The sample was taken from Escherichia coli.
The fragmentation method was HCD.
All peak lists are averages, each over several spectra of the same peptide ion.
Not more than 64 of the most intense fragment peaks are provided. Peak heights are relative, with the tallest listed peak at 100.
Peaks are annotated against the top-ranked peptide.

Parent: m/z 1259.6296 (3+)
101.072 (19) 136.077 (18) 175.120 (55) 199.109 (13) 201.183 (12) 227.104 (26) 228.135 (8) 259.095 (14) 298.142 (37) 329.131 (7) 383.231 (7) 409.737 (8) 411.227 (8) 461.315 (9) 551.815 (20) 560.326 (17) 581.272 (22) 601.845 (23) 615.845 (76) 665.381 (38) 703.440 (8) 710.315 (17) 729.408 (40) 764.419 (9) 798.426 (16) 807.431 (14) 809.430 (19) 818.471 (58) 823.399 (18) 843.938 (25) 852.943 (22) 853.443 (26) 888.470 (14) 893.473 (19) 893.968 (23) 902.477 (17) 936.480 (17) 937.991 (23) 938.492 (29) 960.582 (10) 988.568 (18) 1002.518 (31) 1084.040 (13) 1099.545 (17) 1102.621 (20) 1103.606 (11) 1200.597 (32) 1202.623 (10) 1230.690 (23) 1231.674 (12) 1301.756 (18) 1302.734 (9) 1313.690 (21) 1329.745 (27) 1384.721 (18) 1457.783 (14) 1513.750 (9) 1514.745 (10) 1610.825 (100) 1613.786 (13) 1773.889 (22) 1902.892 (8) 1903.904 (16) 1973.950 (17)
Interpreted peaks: y1+ (175.120) | y3++ (227.104) | y4+ (581.272) | y5+ (710.315) | y6+ (823.399) | y7+ (936.480) | y8+ (1099.545) | y9+ (1200.597) | y10+ (1313.690) | y11+ (1384.721) | y12+ (1513.750) | y13+ (1610.825) | y14+ (1773.889) | y15+ (1902.892) | y16+ (1973.950) | b1+ (461.315) | b3+ (703.440) | b4+ (818.471) | b4++ (409.737) | b6+ (988.568) | b7+ (1102.621) | b7++ (551.815) | b8+ (1230.690) | b8++ (615.845) | b9+ (1329.745) | b9++ (665.381) | b10+ (1457.783) | b10++ (729.408) | b11++ (809.430) | b12++ (852.943) | b13++ (902.477) | b14++ (937.991) | b15++ (1002.518) | b16++ (1084.040) | b12-H2O++ (843.938) | b13-H2O++ (893.473) | b13-NH3++ (893.968) | a6+ (960.582) | a9+ (1301.756) | internal IN (228.135) | internal PEA (298.142) | internal PEAI (411.227) | immonium Q (101.072) | immonium Y (136.077) | b12++ M+1 (853.443) | b14++ M+1 (938.492) | b7+ M+1 (1103.606) | b8+ M+1 (1231.674) | y12+ M+1 (1514.745) | y15+ M+1 (1903.904)
Putative peptide: (+304.21)-RIEDGINQVQC(+57.02)SVAEYPEAITYLLEQYDR
How sure: 99%
Elemental formula: C158[13C]7H258N43[15N]O55S | Calculated mass: 3775.8670 Da | Bond coverage: 25 of 28 | Order taken from the database: I2-E3, G5-I6, Y27-D28